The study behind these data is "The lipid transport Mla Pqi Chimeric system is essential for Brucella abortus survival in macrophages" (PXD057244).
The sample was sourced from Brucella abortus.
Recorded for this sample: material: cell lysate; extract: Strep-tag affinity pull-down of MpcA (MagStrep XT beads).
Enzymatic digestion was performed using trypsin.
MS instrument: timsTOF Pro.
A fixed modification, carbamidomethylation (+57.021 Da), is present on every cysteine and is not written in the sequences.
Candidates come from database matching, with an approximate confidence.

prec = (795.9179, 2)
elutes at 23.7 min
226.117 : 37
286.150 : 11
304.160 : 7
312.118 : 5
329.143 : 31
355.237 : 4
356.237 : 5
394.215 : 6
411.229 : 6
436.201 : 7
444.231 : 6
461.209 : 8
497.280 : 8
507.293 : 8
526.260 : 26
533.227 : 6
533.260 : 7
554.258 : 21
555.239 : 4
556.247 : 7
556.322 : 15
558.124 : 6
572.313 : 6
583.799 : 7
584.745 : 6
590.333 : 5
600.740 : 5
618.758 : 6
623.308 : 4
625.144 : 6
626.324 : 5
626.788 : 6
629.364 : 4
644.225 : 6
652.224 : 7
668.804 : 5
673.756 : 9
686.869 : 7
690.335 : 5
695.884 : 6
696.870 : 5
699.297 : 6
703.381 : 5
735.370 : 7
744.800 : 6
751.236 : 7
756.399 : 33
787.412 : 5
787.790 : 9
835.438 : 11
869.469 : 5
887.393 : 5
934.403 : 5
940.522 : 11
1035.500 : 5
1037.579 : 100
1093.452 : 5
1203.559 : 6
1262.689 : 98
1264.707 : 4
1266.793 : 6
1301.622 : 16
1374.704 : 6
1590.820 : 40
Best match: AEQPQPAIEAPAAAAR
Chance of being right: 90%
Chemical formula: C68H111N21O23
Theoretical neutral mass: 1589.8162 Da
Precursor error: +3.2 ppm
Explained intensity: 61%
Cleavages seen: 7 of 15
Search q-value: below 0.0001
Protein: DUF4167 domain-containing protein (BruAb1_1844, Q57B26)
Protein's organism: Brucella abortus
Order not fixed by the main ion series: A1-E2, P4-Q5, E9-A10, P11-R16
Interpreted peaks:
556.322: y6
756.399: y8 +EA
869.469: y9 +I
940.522: y10 +A
1037.579: y11 +P
1262.689: y13 +PQ
695.884: y14 2+ +Q
329.143: b3 +AEQ
554.258: b5 +PQ
835.438: b8 +PAI
1035.500: b10 +EA
686.869: y14-H2O 2+
312.118: b3-NH3
526.260: a5
787.412: precursor-NH3 2+
1590.820: precursor
226.117: internal QP
507.293: internal PQPAI